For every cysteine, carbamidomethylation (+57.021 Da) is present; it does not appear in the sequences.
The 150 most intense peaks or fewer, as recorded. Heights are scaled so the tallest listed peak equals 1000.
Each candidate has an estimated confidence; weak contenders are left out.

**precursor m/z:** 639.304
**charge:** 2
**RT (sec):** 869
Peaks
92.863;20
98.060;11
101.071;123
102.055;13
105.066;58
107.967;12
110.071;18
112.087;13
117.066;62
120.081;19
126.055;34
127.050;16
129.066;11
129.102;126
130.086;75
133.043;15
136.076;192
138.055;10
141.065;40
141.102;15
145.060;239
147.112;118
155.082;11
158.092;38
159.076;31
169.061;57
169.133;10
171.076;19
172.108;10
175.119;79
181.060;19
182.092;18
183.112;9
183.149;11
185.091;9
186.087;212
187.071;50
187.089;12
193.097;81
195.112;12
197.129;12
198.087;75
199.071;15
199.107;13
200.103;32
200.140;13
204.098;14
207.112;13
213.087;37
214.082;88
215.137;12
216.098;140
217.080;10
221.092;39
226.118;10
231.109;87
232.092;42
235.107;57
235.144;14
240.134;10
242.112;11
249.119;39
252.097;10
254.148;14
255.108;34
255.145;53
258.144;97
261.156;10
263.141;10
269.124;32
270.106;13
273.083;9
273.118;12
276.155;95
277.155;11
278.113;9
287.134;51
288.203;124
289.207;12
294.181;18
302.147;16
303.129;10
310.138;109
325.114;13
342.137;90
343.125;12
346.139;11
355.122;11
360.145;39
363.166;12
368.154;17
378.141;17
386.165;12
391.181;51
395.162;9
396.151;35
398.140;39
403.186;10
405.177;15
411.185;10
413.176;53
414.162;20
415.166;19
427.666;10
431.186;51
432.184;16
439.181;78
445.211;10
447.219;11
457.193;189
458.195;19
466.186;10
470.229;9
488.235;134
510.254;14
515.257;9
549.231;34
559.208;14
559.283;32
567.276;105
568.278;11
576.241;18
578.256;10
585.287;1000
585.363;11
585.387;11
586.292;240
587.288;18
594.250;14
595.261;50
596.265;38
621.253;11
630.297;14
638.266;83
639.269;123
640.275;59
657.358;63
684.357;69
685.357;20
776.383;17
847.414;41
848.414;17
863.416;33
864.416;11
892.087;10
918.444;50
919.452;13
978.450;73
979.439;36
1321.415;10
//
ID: SGSQAYVPPDEK 99%
Modified residues: none
Calculated mass: 1276.5935 Da
Matched intensity: 59%
Bonds covered: 9 of 11
Fragment matches:
585.287: y5
586.292: y5 13C
145.060: b2
136.076: imm. Y
216.098: int SQ
488.235: y4
129.102: y1-H2O
101.071: imm. Q
147.112: y1
310.138: int PPD
567.276: y10^2
258.144: y2-H2O
276.155: y2
342.137: b4-H2O
214.082: b3-H2O
439.181: int PPDE
130.086: y1-NH3
198.087: int SQ-H2O
684.357: y6
117.066: a2
235.107: int AY
413.176: b5-H2O
431.186: b5
391.181: y3
287.134: int SQA
232.092: b3
847.414: y7
213.087: int PD
255.108: int GSQ-H2O
269.124: int SQA-H2O
200.103: int QA
685.357: y6 13C
414.162: b5-NH3
294.181: int VPP
576.241: b6-H2O
848.414: y7 13C
127.050: b2-H2O
235.144: int YV-CO
204.098: a3
594.250: b6
630.297: prec-H2O^2
102.055: imm. E
207.112: int AY-CO
343.125: b4-NH3
195.112: int PP
197.129: int VP
273.118: int GSQ
363.166: int QAY
277.155: y2 13C
263.141: int YV
169.133: int VP-CO
172.108: int QA-CO
185.091: int PD-CO

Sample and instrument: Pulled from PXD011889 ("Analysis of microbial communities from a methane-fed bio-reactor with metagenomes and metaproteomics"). Cleaved with trypsin. Instrument: Q Exactive Plus (fragmentation by HCD).